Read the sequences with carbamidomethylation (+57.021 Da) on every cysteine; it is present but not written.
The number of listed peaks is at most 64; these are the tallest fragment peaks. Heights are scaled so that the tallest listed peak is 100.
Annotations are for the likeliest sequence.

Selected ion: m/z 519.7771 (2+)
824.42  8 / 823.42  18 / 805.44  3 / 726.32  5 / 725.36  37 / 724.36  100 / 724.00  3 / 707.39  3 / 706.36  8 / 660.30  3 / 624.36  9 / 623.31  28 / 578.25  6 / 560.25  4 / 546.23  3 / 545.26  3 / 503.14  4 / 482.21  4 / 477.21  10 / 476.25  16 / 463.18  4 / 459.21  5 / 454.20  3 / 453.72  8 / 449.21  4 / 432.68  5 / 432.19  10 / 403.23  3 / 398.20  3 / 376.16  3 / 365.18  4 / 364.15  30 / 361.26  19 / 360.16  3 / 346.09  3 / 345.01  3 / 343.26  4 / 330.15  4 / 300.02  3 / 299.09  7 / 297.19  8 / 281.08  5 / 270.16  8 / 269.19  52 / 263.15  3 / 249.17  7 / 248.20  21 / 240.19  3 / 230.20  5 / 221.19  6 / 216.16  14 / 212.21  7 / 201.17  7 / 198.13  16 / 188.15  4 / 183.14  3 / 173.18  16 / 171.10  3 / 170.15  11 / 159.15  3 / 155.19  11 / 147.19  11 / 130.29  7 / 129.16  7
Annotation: 129.16 y1-H2O; 147.19 y1; 188.15 a3; 198.13 b3-H2O; 216.16 b3; 230.20 y2-H2O; 248.20 y2; 297.19 b4-H2O; 343.26 y3-H2O; 361.26 y3; 398.20 b5-H2O; 453.72 y8-H2O++; 459.21 y4-NH3; 476.25 y4; 545.26 b6-H2O; 623.31 y5; 624.36 y5 isotope; 660.30 b7-H2O; 706.36 y6-H2O; 724.36 y6; 725.36 y6 isotope; 805.44 y7-H2O; 823.42 y7; 824.42 y7 isotope
Peptide call: GGTVTFDLTK
ID confidence: near certain, 99%
PTMs: none; Precursor mass error: +0.3 ppm; Share of listed intensity explained: 56%; Bond coverage: 7 of 9; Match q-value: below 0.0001; Protein match: Large ribosomal subunit protein uL1 (rplA, Q119S7); Protein's organism: Trichodesmium erythraeum

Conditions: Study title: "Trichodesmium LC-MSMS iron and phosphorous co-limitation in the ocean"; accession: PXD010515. Organism: Trichodesmium erythraeum IMS101. Sample details: strain: IMS101. Protease: trypsin. Note that the instrument was Orbitrap Fusion. The fragment scans are low resolution (about ±0.5 m/z).